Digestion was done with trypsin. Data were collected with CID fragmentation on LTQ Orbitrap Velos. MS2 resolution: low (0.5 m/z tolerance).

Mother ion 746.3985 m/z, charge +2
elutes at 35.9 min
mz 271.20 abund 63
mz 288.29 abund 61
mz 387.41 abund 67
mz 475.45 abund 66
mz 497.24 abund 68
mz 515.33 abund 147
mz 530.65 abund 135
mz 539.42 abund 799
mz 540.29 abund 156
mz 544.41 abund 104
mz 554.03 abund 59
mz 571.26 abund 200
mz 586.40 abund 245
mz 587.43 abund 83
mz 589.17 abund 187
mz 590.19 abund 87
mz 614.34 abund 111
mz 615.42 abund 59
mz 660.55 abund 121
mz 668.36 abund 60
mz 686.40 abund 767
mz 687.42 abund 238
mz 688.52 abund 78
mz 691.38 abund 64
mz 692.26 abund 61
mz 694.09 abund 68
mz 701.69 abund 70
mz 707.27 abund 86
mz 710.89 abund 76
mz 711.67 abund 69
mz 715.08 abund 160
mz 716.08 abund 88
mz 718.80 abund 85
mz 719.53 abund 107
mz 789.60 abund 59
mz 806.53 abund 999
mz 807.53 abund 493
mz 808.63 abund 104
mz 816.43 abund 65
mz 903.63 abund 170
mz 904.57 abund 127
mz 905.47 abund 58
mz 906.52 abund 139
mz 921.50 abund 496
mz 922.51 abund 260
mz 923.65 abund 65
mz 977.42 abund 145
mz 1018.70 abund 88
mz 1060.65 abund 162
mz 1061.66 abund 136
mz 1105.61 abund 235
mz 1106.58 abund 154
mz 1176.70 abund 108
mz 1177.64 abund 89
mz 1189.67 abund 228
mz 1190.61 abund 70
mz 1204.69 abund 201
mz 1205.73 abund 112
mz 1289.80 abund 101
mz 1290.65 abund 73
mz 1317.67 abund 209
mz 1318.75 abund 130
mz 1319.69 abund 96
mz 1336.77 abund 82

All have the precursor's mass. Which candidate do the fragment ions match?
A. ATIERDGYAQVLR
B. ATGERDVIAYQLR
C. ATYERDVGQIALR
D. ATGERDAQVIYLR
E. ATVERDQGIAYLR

The answer is A. For the b and y ions, the match counts are 17 for A, 8 for B, 6 for C, 9 for D and 7 for E.

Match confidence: near certain, 99%
Annotated peaks:
288.29	y2
387.41	y3
515.33	y4
586.40	y5
806.53	y7
921.50	y8
539.42	y9²⁺
1319.69	y11
660.55	y11²⁺
710.89	y12²⁺
571.26	b5
686.40	b6
906.52	b8
977.42	b9
1105.61	b10
1204.69	b11
1317.67	b12
271.20	y2-NH3
789.60	y7-NH3
1189.67	y10-NH3
668.36	b6-H2O
587.43	y5 M+1
687.42	b6 M+1
807.53	y7 M+1
922.51	y8 M+1
1106.58	b10 M+1
1190.61	y10-NH3 M+1
1205.73	b11 M+1
1318.75	b12 M+1